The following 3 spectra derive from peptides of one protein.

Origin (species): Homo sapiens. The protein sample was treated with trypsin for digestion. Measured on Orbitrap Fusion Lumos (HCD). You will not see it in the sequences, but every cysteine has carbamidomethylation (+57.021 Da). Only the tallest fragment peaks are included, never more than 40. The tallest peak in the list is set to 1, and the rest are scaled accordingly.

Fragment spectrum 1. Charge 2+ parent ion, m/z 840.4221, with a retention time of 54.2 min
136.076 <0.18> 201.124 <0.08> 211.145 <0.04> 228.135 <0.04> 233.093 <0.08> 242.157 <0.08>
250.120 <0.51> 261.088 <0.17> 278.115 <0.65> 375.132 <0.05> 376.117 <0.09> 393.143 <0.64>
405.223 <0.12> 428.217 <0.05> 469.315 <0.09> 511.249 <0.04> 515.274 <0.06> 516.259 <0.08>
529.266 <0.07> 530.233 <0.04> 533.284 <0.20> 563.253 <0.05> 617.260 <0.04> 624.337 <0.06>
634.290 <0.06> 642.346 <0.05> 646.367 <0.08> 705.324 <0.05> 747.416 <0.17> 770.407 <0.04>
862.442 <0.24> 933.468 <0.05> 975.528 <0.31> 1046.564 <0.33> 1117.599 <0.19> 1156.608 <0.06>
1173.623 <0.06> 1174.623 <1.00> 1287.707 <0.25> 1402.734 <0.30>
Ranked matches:
- NYDIGAALDTIQYSK(+8), 99%
Ions assigned:
136.076 <0.18>(immonium Y) 201.124 <0.08>(?) 211.145 <0.04>(?) 228.135 <0.04>(?) 233.093 <0.08>(?) 242.157 <0.08>(y2)
250.120 <0.51>(a2) 261.088 <0.17>(b2-NH3) 278.115 <0.65>(b2) 375.132 <0.05>(b3-H2O) 376.117 <0.09>(b3-NH3) 393.143 <0.64>(b3)
405.223 <0.12>(y3) 428.217 <0.05>(?) 469.315 <0.09>(?) 511.249 <0.04>(?) 515.274 <0.06>(y4-H2O) 516.259 <0.08>(y4-NH3)
529.266 <0.07>(?) 530.233 <0.04>(?) 533.284 <0.20>(y4) 563.253 <0.05>(b5) 617.260 <0.04>(b6-NH3) 624.337 <0.06>(?)
634.290 <0.06>(b6) 642.346 <0.05>(?) 646.367 <0.08>(y5) 705.324 <0.05>(b7) 747.416 <0.17>(y6) 770.407 <0.04>(?)
862.442 <0.24>(y7) 933.468 <0.05>(?) 975.528 <0.31>(y8) 1046.564 <0.33>(y9) 1117.599 <0.19>(y10) 1156.608 <0.06>(y11-H2O)
1173.623 <0.06>(?) 1174.623 <1.00>(y11) 1287.707 <0.25>(y12) 1402.734 <0.30>(y13)

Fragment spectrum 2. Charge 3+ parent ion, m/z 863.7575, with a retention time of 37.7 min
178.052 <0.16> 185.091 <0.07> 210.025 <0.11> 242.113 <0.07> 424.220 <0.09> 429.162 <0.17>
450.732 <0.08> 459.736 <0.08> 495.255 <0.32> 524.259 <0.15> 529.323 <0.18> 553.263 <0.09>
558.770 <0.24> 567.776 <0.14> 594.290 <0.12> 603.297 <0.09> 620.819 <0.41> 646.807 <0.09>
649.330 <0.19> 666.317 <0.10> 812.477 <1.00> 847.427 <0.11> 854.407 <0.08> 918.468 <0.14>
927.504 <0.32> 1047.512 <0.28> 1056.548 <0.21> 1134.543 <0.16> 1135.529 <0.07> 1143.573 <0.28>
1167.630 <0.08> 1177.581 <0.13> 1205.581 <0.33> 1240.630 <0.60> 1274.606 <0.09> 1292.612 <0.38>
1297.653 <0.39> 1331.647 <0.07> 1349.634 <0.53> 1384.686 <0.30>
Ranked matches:
- AGEAR(+10)PGPTAESASGPSEDPSVNFLK(+8), 99%
Ions assigned:
178.052 <0.16>(?) 185.091 <0.07>(internal-PS) 210.025 <0.11>(?) 242.113 <0.07>(internal-SGP) 424.220 <0.09>(b9(2+)) 429.162 <0.17>(internal-PSED)
450.732 <0.08>(b10-H2O(2+)) 459.736 <0.08>(b10(2+)) 495.255 <0.32>(b5) 524.259 <0.15>(b11(2+)) 529.323 <0.18>(y4) 553.263 <0.09>(internal-PGPTAE)
558.770 <0.24>(b12-H2O(2+)) 567.776 <0.14>(b12(2+)) 594.290 <0.12>(b13-H2O(2+)) 603.297 <0.09>(b13(2+)) 620.819 <0.41>(y11(2+)) 646.807 <0.09>(b14(2+))
649.330 <0.19>(b7) 666.317 <0.10>(b15-H2O(2+)) 812.477 <1.00>(y7) 847.427 <0.11>(b9) 854.407 <0.08>(?) 918.468 <0.14>(b10)
927.504 <0.32>(y8) 1047.512 <0.28>(b11) 1056.548 <0.21>(y9) 1134.543 <0.16>(b12) 1135.529 <0.07>(?) 1143.573 <0.28>(y10)
1167.630 <0.08>(?) 1177.581 <0.13>(a13) 1205.581 <0.33>(b13) 1240.630 <0.60>(y11) 1274.606 <0.09>(b14-H2O) 1292.612 <0.38>(b14)
1297.653 <0.39>(y12) 1331.647 <0.07>(?) 1349.634 <0.53>(b15) 1384.686 <0.30>(y13)

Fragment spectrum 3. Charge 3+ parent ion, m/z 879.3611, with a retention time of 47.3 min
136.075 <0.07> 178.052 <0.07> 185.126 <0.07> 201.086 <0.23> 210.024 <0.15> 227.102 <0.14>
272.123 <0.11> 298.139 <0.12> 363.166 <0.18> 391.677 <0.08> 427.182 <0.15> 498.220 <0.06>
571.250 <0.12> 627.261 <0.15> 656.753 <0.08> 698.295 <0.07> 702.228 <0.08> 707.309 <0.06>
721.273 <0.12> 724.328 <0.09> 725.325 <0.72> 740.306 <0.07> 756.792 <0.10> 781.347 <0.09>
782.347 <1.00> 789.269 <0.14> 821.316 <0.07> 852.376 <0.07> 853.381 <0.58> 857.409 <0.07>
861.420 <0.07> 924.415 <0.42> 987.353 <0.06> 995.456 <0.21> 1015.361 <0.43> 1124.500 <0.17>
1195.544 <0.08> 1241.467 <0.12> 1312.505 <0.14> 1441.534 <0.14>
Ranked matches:
- FSFCCSPEPEAEAEAAAGPGPCER(+10), 99%
Ions assigned:
136.075 <0.07>(?) 178.052 <0.07>(?) 185.126 <0.07>(y1) 201.086 <0.23>(internal-EA) 210.024 <0.15>(?) 227.102 <0.14>(internal-PE)
272.123 <0.11>(internal-AEA) 298.139 <0.12>(internal-PEA) 363.166 <0.18>(y6(2+)) 391.677 <0.08>(y7(2+)) 427.182 <0.15>(internal-EPEA) 498.220 <0.06>(internal-PEAEA)
571.250 <0.12>(y4) 627.261 <0.15>(internal-PEAEAE) 656.753 <0.08>(?) 698.295 <0.07>(?) 702.228 <0.08>(b5) 707.309 <0.06>(y6-H2O)
721.273 <0.12>(?) 724.328 <0.09>(?) 725.325 <0.72>(y6) 740.306 <0.07>(?) 756.792 <0.10>(?) 781.347 <0.09>(?)
782.347 <1.00>(y7) 789.269 <0.14>(b6) 821.316 <0.07>(?) 852.376 <0.07>(?) 853.381 <0.58>(y8) 857.409 <0.07>(?)
861.420 <0.07>(?) 924.415 <0.42>(y9) 987.353 <0.06>(?) 995.456 <0.21>(y10) 1015.361 <0.43>(b8) 1124.500 <0.17>(y11)
1195.544 <0.08>(y12) 1241.467 <0.12>(b10) 1312.505 <0.14>(b11) 1441.534 <0.14>(b12)

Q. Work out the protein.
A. Sequestosome-1 (SQSTM1, Q13501).

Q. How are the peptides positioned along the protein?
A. FSFCCSPEPEAEAEAAAGPGPCER (23-46), AGEARPGPTAESASGPSEDPSVNFLK (213-238), NYDIGAALDTIQYSK (421-435).

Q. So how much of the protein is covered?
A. 65 of its 440 residues (15%).